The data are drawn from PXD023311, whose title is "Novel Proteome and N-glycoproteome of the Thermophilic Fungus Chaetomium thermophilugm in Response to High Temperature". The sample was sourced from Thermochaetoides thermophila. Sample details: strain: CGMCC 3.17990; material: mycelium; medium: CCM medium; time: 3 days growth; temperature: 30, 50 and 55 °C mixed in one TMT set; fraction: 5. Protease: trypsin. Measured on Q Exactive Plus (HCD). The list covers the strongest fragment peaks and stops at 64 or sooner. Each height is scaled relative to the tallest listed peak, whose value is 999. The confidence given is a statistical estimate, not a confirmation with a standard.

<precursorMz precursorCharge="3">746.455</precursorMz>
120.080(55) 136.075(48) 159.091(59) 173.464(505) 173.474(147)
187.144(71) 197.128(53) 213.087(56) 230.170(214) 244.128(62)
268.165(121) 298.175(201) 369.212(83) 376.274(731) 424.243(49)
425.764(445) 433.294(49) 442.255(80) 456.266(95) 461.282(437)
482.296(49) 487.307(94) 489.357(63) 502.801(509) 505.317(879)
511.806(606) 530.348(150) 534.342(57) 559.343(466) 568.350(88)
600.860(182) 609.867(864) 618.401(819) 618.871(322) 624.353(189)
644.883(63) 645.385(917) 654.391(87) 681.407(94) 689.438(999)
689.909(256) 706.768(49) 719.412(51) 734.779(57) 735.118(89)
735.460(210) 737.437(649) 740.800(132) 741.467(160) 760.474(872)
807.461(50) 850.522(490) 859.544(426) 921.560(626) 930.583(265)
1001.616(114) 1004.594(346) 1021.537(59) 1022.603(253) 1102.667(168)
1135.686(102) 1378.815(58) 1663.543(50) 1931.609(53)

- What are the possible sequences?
  [+229.1629]-PEPALLATLTAAVAALEK[+229.1629] (secure)

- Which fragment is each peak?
  230.170 whole tag, 244.128 int. TAA, 376.274 y1, 456.266 b2, 487.307 y2-H2O, 505.317 y2, 618.401 y3, 624.353 b4, 689.438 y4, 737.437 b5, 760.474 y5, 850.522 b6, 859.544 y6, 921.560 b7, 930.583 y7, 1001.616 y8, 1004.594 b8-H2O, 1022.603 b8, 1102.667 y9, 1135.686 b9, 1378.815 b12